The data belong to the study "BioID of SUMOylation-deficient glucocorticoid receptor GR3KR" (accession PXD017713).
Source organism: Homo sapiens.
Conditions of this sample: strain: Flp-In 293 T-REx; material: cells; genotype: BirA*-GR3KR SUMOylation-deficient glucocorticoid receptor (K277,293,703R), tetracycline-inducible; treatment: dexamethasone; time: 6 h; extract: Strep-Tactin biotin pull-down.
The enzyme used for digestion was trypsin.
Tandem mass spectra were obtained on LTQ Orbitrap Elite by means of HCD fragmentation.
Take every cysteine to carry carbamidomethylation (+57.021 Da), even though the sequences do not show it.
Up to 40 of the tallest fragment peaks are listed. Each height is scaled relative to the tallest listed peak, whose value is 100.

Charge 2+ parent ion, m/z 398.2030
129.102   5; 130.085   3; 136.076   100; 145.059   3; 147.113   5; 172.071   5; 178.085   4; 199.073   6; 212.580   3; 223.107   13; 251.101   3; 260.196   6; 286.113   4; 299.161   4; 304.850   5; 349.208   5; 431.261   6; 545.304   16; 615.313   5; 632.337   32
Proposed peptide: YSNGNIK
Estimated probability: 99%
Alternative assignments: none
Modifications: none
Molecular formula: C34H54N10O12
Precursor error: -1.0 ppm
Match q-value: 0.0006
From protein: Glucocorticoid receptor (NR3C1, P04150)
Protein's organism: Homo sapiens
Precursor neutral mass: 794.391 Da
Fragment assignments: 147.113 (y1) | 260.196 (y2) | 431.261 (y4) | 545.304 (y5) | 632.337 (y6) | 251.101 (b2) | 129.102 (y1-H2O) | 130.085 (y1-NH3) | 615.313 (y6-NH3) | 223.107 (a2) | 172.071 (NG internal) | 286.113 (NGN internal) | 136.076 (Y immonium)